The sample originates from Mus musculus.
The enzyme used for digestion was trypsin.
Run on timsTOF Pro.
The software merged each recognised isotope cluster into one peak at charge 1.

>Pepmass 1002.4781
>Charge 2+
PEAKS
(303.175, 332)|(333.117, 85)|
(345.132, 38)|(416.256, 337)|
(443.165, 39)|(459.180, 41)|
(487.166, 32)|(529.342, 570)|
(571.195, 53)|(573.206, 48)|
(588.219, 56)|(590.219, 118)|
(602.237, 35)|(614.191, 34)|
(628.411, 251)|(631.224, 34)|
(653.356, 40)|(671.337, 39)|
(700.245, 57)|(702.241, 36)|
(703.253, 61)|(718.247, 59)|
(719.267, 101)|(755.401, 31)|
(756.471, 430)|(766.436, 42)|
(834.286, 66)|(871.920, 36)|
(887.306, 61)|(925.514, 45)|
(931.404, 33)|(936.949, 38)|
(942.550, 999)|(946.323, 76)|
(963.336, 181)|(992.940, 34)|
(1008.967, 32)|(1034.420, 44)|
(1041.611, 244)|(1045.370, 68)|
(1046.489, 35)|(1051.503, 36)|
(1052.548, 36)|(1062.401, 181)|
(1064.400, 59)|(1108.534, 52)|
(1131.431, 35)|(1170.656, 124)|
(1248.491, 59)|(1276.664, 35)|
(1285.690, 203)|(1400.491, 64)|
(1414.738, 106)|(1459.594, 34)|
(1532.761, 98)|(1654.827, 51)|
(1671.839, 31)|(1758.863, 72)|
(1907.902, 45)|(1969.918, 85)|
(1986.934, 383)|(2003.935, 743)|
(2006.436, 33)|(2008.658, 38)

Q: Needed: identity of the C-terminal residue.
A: R, that is, arginine.

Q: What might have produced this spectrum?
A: MNSQEEDEVWQVIIGAR (very strong, 99%)

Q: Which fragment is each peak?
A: y8 942.550, precursor 2003.935, y5 529.342, y7 756.471, y4 416.256, y3 303.175, y6 628.411, y9 1041.611, y11 1285.690, b9 1062.401, b8 963.336, y10 1170.656, b5 590.219, y12 1414.738, b6 719.267, b3 333.117, b8-NH3 946.323, y15 1758.863, b9-NH3 1045.370, b7 834.286, b10 1248.491, y14-NH3 1654.827, b5-NH3 573.206, y8-NH3 925.514, internal NSQE 459.180, b4-H2O 443.165, y16++ 936.949, b6-NH3 702.241, y14 1671.839

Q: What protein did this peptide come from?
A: Diablo IAP-binding mitochondrial protein (Diablo, Q9JIQ3), residues 122 to 138.

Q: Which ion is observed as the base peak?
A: Peak at m/z 942.550, assigned y8: the last 8 residues (WQVIIGAR), charge 1+.

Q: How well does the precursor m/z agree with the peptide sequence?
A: Expected m/z 1002.4782; deviation -0.1 ppm.

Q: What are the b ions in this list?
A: b3, b5, b6, b7, b8, b9 and b10.